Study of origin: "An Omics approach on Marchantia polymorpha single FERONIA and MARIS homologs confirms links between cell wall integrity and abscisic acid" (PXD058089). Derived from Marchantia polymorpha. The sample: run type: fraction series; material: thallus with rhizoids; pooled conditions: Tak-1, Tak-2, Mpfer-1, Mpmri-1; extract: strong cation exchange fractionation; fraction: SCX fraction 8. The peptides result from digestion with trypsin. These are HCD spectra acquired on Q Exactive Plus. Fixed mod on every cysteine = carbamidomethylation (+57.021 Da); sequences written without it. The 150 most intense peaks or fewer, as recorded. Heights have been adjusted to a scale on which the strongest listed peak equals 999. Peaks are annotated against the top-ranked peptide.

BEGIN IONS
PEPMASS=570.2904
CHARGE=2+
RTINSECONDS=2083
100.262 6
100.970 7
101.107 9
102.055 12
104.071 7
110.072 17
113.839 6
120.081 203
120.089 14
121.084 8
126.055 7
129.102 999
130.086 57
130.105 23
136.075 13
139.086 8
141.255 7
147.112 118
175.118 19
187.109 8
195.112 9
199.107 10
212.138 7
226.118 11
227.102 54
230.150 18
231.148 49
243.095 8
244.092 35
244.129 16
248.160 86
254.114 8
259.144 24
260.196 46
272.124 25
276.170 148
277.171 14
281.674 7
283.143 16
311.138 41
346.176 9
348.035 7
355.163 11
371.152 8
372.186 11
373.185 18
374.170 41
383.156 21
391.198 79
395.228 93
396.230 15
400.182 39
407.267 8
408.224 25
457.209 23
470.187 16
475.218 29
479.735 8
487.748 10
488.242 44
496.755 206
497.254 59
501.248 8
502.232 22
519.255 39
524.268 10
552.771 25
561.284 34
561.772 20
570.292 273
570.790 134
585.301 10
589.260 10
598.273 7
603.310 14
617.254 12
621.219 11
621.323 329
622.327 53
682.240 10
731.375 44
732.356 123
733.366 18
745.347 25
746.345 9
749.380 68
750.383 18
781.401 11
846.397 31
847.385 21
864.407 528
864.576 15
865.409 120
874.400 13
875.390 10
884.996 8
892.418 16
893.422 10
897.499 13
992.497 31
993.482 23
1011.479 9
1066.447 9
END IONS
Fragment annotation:
- y1+ +K, 147.11
- y2+ +T, 248.16
- y3+ +F, 395.23
- y4+ +E, 524.27
- y5+ +P, 621.32
- y6+ +Q, 749.38
- y7+ +D, 864.41
- y8+ +K, 992.50
- y8++, 496.76
- b2+ +FK, 276.17
- b3+ +D, 391.20
- b4+ +Q, 519.26
- b6+ +PE, 745.35
- b7+ +F, 892.42
- y1-H2O+, 129.10
- y1-NH3+, 130.09
- y2-H2O+, 230.15
- y5-H2O+, 603.31
- y6-H2O+, 731.38
- y6-NH3+, 732.36
- y7-H2O+, 846.40
- y7-NH3+, 847.39
- y8-H2O++, 487.75
- y8-NH3++, 488.24
- b2-NH3+, 259.14
- b3-NH3+, 374.17
- b4-H2O+, 501.25
- b4-NH3+, 502.23
- b7-H2O+, 874.40
- b7-NH3+, 875.39
- parent-H2O++, 561.28
- parent-NH3++, 561.77
- parent++, 570.29
- int(PE-CO), 199.11
- int(QP), 226.12
- int(PE), 227.10
- int(DQ), 244.09
- int(KD), 244.13
- int(QPE), 355.16
- int(KDQ), 372.19
- int(DQPE), 470.19
- int(PEFT), 475.22
- Imm-K, 101.11
- Imm-E, 102.06
- Imm-F, 120.08
- Imm-F 13C, 121.08
- y1-H2O+ 13C, 130.11
- b2+ 13C, 277.17
- y3+ 13C, 396.23
- y8++ 13C, 497.25
- parent++ 13C, 570.79
- y5+ 13C, 622.33
- b6+ 13C, 746.35
- y6+ 13C, 750.38
- y7+ 13C, 865.41
- b7+ 13C, 893.42
Call: FKDQPEFTK
Confidence: 0.99
Could also be: none
Mods: none; Elemental formula: C53H78N12O16; Intensity explained: 87%; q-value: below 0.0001